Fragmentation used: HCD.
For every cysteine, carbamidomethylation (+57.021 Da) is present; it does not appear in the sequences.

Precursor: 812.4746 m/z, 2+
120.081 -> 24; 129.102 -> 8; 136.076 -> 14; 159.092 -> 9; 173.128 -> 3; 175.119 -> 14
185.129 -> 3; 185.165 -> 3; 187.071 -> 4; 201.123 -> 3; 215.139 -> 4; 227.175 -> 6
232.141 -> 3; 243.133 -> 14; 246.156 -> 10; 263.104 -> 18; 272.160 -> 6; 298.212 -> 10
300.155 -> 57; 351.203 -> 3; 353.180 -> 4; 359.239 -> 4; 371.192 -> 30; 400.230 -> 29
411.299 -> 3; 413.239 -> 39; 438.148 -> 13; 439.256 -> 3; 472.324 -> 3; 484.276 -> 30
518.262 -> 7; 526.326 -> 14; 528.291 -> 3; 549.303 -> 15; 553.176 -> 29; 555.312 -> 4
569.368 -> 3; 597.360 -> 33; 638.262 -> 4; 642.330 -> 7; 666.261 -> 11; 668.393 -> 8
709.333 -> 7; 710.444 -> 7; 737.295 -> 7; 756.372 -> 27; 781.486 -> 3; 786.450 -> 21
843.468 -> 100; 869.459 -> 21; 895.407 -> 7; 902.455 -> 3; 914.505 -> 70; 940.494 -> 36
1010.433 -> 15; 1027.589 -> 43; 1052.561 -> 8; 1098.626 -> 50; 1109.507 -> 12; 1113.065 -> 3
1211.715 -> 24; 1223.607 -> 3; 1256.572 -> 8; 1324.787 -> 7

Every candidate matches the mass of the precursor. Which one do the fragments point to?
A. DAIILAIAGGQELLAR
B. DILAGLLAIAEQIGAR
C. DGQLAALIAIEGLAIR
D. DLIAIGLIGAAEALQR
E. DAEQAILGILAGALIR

Result: A, DAIILAIAGGQELLAR.

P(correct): 0.99
Labelled peaks: 175.119 [y1], 246.156 [y2], 359.239 [y3], 472.324 [y4], 786.450 [y7], 843.468 [y8], 914.505 [y9], 1027.589 [y10], 1098.626 [y11], 1211.715 [y12], 1324.787 [y13], 187.071 [b2], 300.155 [b3], 413.239 [b4], 526.326 [b5], 597.360 [b6], 710.444 [b7], 781.486 [b8], 272.160 [a3], 569.368 [a6], 185.129 [internal-AI], 215.139 [internal-EL-CO], 227.175 [internal-II], 243.133 [internal-EL], 298.212 [internal-AII], 353.180 [internal-QEL-H2O], 371.192 [internal-QEL], 411.299 [internal-AIIL], 484.276 [internal-QELL]